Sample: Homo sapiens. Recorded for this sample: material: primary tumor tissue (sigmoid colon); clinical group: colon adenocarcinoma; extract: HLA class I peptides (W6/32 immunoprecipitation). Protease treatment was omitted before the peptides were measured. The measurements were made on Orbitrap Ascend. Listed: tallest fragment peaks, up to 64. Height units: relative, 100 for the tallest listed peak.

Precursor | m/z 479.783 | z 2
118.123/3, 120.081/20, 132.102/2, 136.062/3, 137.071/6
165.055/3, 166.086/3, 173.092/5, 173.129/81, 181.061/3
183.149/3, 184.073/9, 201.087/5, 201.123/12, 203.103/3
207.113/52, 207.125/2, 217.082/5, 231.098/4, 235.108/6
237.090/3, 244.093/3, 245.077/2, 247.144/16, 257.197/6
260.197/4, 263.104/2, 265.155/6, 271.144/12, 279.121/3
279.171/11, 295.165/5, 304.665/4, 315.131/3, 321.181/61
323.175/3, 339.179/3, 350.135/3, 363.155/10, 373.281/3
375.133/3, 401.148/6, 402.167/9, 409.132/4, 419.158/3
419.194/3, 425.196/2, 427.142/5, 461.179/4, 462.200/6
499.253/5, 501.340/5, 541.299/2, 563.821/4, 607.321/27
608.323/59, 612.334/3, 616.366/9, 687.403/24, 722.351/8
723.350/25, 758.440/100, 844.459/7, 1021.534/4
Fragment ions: 260.197 y2, 373.281 y3, 501.340 y4, 616.366 y5, 687.403 y6, 758.440 y7, 201.123 b2, 173.129 a2, 315.131 int(ADQ)
Likeliest peptide: SLAADQLLK
Est. probability: 0.98
Chemical formula: C42H75N11O14
Cleavages seen: 6 of 8
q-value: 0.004
Protein's organism: Homo sapiens
Order taken from the database: S1-L2, L8-K9